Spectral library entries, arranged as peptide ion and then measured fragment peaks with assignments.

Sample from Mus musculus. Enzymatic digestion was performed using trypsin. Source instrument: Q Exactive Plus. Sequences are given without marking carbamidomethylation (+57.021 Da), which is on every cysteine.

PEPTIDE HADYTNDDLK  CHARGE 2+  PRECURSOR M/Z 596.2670
83.061|3 84.045|12 84.081|32(immonium K-NH3)
86.097|46(immonium L/I) 88.040|12(immonium D) 93.045|2
101.071|8 102.055|15 110.071|100(immonium H)
129.066|13 129.102|48(y1-H2O+) 130.086|30(y1-NH3+)
133.061|36 136.075|7(immonium Y) 136.085|2
138.066|6 141.065|3 141.102|2
142.109|7 147.076|3 147.112|45(y1+)
164.081|3 169.097|5 173.128|2
175.119|7 181.060|3 181.108|29(a2+)
196.144|5 197.128|21 198.086|2(internal TN-H2O)
201.122|2 209.103|46(b2+) 214.154|17
216.097|10(internal TN) 224.139|3 225.122|5
226.082|10 227.065|15 240.097|6
242.149|3 242.185|3(y2-H2O+) 244.092|96
246.180|3 258.107|6 260.196|29(y2+)
261.156|2 284.125|4 306.119|10(b3-H2O+)
324.130|12(b3+) 345.101|2(internal NDD) 357.178|6
360.223|7 375.222|7(y3+) 417.175|5
417.677|11 421.186|5 426.199|2
431.259|8 446.150|7(internal TNDD) 467.224|2
487.189|11(b4+) 490.253|3(y4+) 527.100|2
546.767|2 550.223|2 551.232|4
555.280|12 560.304|6 570.229|6(b5-H2O+)
586.768|2 587.275|17 588.240|5(b5+)
603.305|2 604.298|5(y5+) 665.255|3
702.278|5(b6+) 705.342|3(y6+) 706.245|2
707.337|2 733.347|3 736.292|2
757.383|2 795.273|2 816.327|6
817.306|7(b7+) 818.320|2 820.374|6
821.380|7 833.342|23 834.198|2
834.346|51 864.381|3 868.399|8(y7+)
886.419|5 914.318|2(b8-H2O+) 932.334|21(b8+)
947.420|7 950.421|3 983.428|18(y8+)
1054.467|14(y9+)
Reliability: high, 99%

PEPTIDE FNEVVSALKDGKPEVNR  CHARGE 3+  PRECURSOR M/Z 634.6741
133.061|6 136.075|11 143.117|8
147.112|24 156.305|7 165.101|6
173.128|32 175.118|31(y1+) 183.111|8
201.122|14(internal EV-CO) 206.138|6 212.103|8
216.957|5 217.097|28 219.078|6
219.115|8 228.133|10 229.119|8(internal EV)
234.145|24 240.133|14(internal VSA-H2O) 242.186|10(internal LK)
244.092|25(internal NE) 244.165|6 245.092|15(b2-NH3+)
256.129|9 258.142|7(internal VSA) 259.151|7
262.118|71(b2+) 307.666|14(y5++) 316.166|6
329.157|7 343.161|10(internal NEV) 371.228|10(internal VSAL)
374.133|12(b3-NH3+) 375.202|9 388.230|8(y3+)
391.160|47(b3+) 420.209|11 427.197|12
445.211|24 457.740|10(y8++) 521.784|13(y9++)
523.739|9 614.324|79(y5+) 657.359|40(y12++)
663.337|15 698.172|8 706.894|59(y13++)
742.425|9(y6+) 756.428|35(y14++) 799.441|72(y7+)
810.407|26 812.432|9(y15-NH3++) 820.948|14(y15++)
877.967|8(y16++) 896.458|8(y8-H2O+) 914.465|100(y8+)
1021.501|10 1042.554|28(y9+) 1067.486|8
1260.222|8
Reliability: high, 99%

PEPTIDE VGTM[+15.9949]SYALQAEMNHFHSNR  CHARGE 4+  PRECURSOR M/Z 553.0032
155.081|9 157.097|7(b2+) 157.133|11(internal AL-CO)
159.091|10 167.080|10 171.112|8
173.092|18(internal AE-CO) 173.128|30 175.119|57(y1+)
183.075|7(internal AE-H2O) 185.127|6(internal AL) 185.166|6
197.127|9 201.087|7(internal AE) 201.122|23
207.111|8 215.139|9 219.148|57
225.122|6 230.113|7 240.132|7(b3-H2O+)
242.150|27(internal LQ) 244.165|8 247.143|6
249.123|7 258.145|18(b3+) 261.089|7(internal EM)
264.133|7 274.185|6 278.151|6
285.133|6(internal HF) 289.159|10(y2+) 304.131|7
306.109|8(internal GTM[+15.9949]) 314.144|9 325.666|6
329.144|9(internal QAE) 351.211|6 365.109|7
376.192|61(y3+) 382.209|20 399.192|41(y6++)
405.179|6(b4+) 436.143|8 438.904|20
439.186|8 442.277|50 451.532|6
451.866|8 456.214|22(y7++) 471.254|48
474.193|6(b5-H2O+) 513.252|86(y4+) 521.736|29(y8++)
538.202|6 556.215|7 568.733|6
570.788|8 571.286|18 577.251|24(y9-H2O++)
584.794|6 586.254|27(y9++) 609.232|17
609.324|48 613.260|11(y10-NH3++) 621.771|92(y10++)
628.340|25 637.257|10(b6-H2O+) 644.303|8
652.796|7 655.270|9(b6+) 657.849|79
660.320|72(y5+) 662.312|10(b7-CH4SO+) 668.780|20
676.797|21(y11-H2O++) 677.290|100(y11-NH3++) 681.293|6
685.279|6 685.797|11(y11++) 686.308|11
690.296|10 706.375|79 707.370|9
708.303|37(b7-H2O+) 711.370|7 726.311|40(b7+)
742.348|11(y12++) 747.409|7 769.348|6(y13-NH3++)
783.404|21 797.377|42(y6+) 822.400|7
830.466|11 911.423|22(y7+) 964.482|10
978.378|7 1042.457|10(y8+) 1141.578|10
1217.648|10
Reliability: high, 99%

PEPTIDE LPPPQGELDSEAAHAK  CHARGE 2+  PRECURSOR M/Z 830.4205
126.054|12 129.102|12(y1-H2O+) 136.075|4
145.508|2 159.076|2 167.117|3(internal PP-CO)
175.119|13 183.149|43(a2+) 185.164|3
187.519|2 195.112|4(internal PP) 201.124|3(y2-NH3+)
209.103|4(internal AH) 211.144|27(b2+) 218.150|5(y2+)
220.414|3 224.099|2 226.119|4(internal PQ)
230.113|25 240.095|2 270.108|6
270.144|5 285.154|3 331.729|3
355.207|5(y3+) 361.152|4 369.176|4
497.280|6(y5+) 515.283|12 539.281|4
555.202|3 602.781|4 616.779|5
652.291|6 658.406|3 659.310|3
665.306|12 676.826|23(y13++) 684.376|6
693.134|4 700.825|5 709.301|3
713.356|12(y7+) 716.345|13(y14-H2O++) 725.352|100(y14++)
737.345|6 739.135|4 753.706|4
773.877|49(y15++) 798.498|3 802.429|4
818.433|5 821.892|4 823.487|3
828.382|4(y8+) 849.759|4 1004.497|5
1015.469|4 1067.484|3 1095.492|14
1103.585|4 1127.531|5(y11+) 1129.512|3
1169.524|4 1186.539|25 1232.547|10
1255.573|4 1257.625|3 1274.626|10
1299.625|11 1303.603|5 1352.634|32(y13+)
1353.654|10 1431.687|5(y14-H2O+) 1449.697|75(y14+)
Reliability: high, 99%

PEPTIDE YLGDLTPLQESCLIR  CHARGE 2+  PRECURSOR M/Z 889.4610
129.066|1 129.102|3 130.086|2
135.709|1 136.075|22(immonium Y) 147.112|2
173.128|2 175.118|6(y1+) 183.149|2(internal PL-CO)
185.129|2 199.180|2 200.137|2
201.122|8(internal DL-CO) 211.143|2(internal PL) 215.137|1(internal LT)
219.671|2 228.135|2 229.118|2(internal DL)
247.108|2 249.159|22(a2+) 261.156|3
271.499|2 277.154|13(b2+) 286.139|10(internal LGD)
288.202|1(y2+) 312.154|2 343.159|1
345.213|2 360.193|2 369.174|5
387.187|1(internal GDLT) 417.480|1 421.207|2(a4+)
441.239|2 449.202|9(b4+) 482.259|2
502.686|2 532.237|6 534.288|3
550.247|2 558.297|3(y9++) 561.319|2(y4+)
600.297|2(y10-NH3++) 607.256|2 608.814|2(y10++)
618.315|2 645.324|2(b6-H2O+) 648.347|7(y5+)
651.979|2 663.329|2(b6+) 704.719|2
751.396|2(y13++) 777.388|8(y6+) 798.187|2
813.744|2 905.449|10(y7+) 1018.525|3(y8+)
1069.775|2 1088.737|2 1115.583|100(y9+)
1172.597|6 1216.631|26(y10+) 1268.582|2
1286.563|2 1329.719|7(y11+) 1444.748|6(y12+)
1466.641|2 1501.770|13(y13+)
Reliability: high, 99%

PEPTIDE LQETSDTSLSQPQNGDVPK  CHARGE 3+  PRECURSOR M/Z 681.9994
147.112|8(y1+) 153.066|3 173.128|9(internal SL-CO)
175.118|10 181.061|2 189.086|3(internal TS)
198.087|6(internal SQ-H2O) 199.180|15 201.122|6(internal SL)
208.095|3 213.086|5 216.097|16(internal SQ)
217.081|2(internal DT) 225.123|8(b2-NH3+) 226.118|18(internal QP)
226.154|9(y2-H2O+) 242.149|27(b2+) 244.165|47(y2+)
249.158|2 251.149|7 258.108|4(internal QE)
270.144|3 286.102|5(internal TSD-H2O) 304.113|3(internal TSD)
340.159|3(internal PQN) 343.233|8(y3+) 354.175|2(internal QPQ)
371.191|6(b3+) 387.153|2 413.682|9
415.148|3 419.209|3(y8-NH3++) 423.189|3
427.720|24(y8++) 449.177|9 466.203|8
472.240|6(b4+) 486.221|3 490.276|3
494.196|3 495.183|7 498.186|3
512.208|26(internal PQNGD) 513.205|6 515.283|9(y5+)
516.193|7 520.815|2 523.250|3
541.260|7(b5-H2O+) 559.269|3(b5+) 566.259|3
583.280|8 584.274|2 585.820|2
586.315|6 587.265|2 593.261|3
594.251|12 595.245|3 611.274|20(internal PQNGDV)
613.370|13 619.318|6 623.239|3
629.328|17(y6+) 630.316|8 653.450|10
656.283|3(b6-H2O+) 674.295|7(b6+) 698.302|2
739.330|2 740.354|3(y7-NH3+) 741.343|2
757.364|10 775.340|3(b7+) 794.406|3
803.348|3 808.360|4 809.344|3
815.378|6 819.389|2 826.357|15
837.412|3(y16++) 844.365|20(b8-H2O+) 854.434|100(y8+)
854.598|3 862.374|11(b8+) 895.385|2
899.940|2 940.433|2 957.459|2(b9-H2O+)
965.471|10(y9-NH3+) 966.457|6 982.495|3(y9+)
1025.531|2 1044.464|2(b10-H2O+) 1052.511|3(y10-NH3+)
1069.533|15(y10+) 1170.617|3 1171.627|8
1172.614|2
Reliability: high, 99%